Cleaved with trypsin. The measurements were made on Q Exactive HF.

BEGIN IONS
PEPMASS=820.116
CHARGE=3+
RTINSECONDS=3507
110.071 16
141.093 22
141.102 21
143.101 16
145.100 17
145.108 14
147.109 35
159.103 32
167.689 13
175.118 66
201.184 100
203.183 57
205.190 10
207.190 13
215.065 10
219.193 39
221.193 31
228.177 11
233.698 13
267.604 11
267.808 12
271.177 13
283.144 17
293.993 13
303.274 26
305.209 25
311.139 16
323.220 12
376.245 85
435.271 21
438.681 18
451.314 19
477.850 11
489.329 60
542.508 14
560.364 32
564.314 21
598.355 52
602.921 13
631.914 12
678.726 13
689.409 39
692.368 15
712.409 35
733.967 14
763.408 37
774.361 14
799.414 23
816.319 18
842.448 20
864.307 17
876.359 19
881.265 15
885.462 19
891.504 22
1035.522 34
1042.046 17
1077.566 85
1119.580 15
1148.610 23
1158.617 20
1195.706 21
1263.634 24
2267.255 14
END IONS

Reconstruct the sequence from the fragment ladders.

The precursor m/z of 820.116 at charge 3+ translates to a neutral mass of 2457.326 Da.

Stepping through the y ions from the C-terminus, beginning from water plus a proton (19.018):
y1 175.118: +156.100 = R
y3 435.271: +260.153 = perhaps F + L/I (order unknown)
y4 564.314: +129.043 = E
y5 692.368: +128.054 = Q
y6 763.408: +71.040 = A
y7 1195.706: +432.298 = K(+304.21)
MH+ exceeds the last y ion by 1262.63, corresponding to an unread stretch

The b-ion series, read from the N-terminus, with a start of 1.007 (one proton):
b1 376.245: +375.238 = A with the terminal +304.21
b2 489.329: +113.084 = L/I
b3 560.364: +71.035 = A
b4 689.409: +129.045 = E
b? 1035.522: +346.113 = an unread stretch
b? 1148.610: +113.088 = L/I
b? 1263.634: +115.024 = D

Combined: (itraq8)-ALAE(346.113 Da)LDK(itraq8)AQE(260.153 Da)R. These steps give only the mass of each gap. Any L could be I.

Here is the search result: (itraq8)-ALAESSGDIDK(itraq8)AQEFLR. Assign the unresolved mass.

SSGD accounts for the 346.113 gap (calc. 346.112).
FL accounts for the 260.153 gap (calc. 260.152).
Peptide mass: 2457.332 Da (calculated).

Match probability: 0.99
Peak labels:
175.118,y1
271.177,y2-NH3
305.209,tag ion
376.245,b1
435.271,y3
489.329,b2
560.364,b3
564.314,y4
598.355,y7^2
689.409,b4
692.368,y5
712.409,y9^2
763.408,y6
885.462,y13^2
1035.522,b8
1042.046,y16^2
1077.566,b15-NH3^2
1148.610,b9
1195.706,y7
1263.634,b10